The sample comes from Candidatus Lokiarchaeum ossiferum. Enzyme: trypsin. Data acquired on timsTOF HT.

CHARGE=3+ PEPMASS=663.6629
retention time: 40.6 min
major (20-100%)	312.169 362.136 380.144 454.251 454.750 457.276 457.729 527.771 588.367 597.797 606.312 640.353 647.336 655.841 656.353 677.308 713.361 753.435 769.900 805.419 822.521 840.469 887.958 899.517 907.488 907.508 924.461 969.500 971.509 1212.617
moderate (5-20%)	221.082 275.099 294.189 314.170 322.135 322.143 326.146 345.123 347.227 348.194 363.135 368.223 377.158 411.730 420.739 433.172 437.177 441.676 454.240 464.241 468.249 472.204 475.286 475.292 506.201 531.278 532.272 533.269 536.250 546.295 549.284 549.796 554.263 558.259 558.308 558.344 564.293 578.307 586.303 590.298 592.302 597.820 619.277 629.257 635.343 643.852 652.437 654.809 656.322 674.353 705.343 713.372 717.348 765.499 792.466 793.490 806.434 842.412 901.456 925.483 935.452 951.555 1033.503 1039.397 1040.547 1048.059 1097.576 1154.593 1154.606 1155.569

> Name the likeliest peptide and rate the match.
ESYALDVGGGAESLNTIHR [99%]

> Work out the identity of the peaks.
640.35: y5
753.44: y6 +L
840.47: y7 +S
420.74: y7 2+
969.50: y8 +E
1040.55: y9 +A
1097.58: y10 +G
549.28: y10 2+
1154.59: y11 +G
606.31: y12 2+ +G
655.84: y13 2+ +V
713.36: y14 2+ +D
769.90: y15 2+ +L
805.42: y16 2+ +A
380.14: b3 +ESY
312.17: y5-NH3 2+
368.22: y6-H2O 2+
411.73: y7-H2O 2+
597.80: y12-NH3 2+
647.34: y13-NH3 2+
362.14: b3-H2O
433.17: b4-H2O
322.14: internal SYA
348.19: internal YAL

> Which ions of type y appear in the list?
y5, y6, y7, y8, y9, y10, y11, y12, y13, y14, y15 and y16.

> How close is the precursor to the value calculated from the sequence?
We calculate m/z 663.6606, so the error is +3.5 ppm.

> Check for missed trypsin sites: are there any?
Zero missed sites.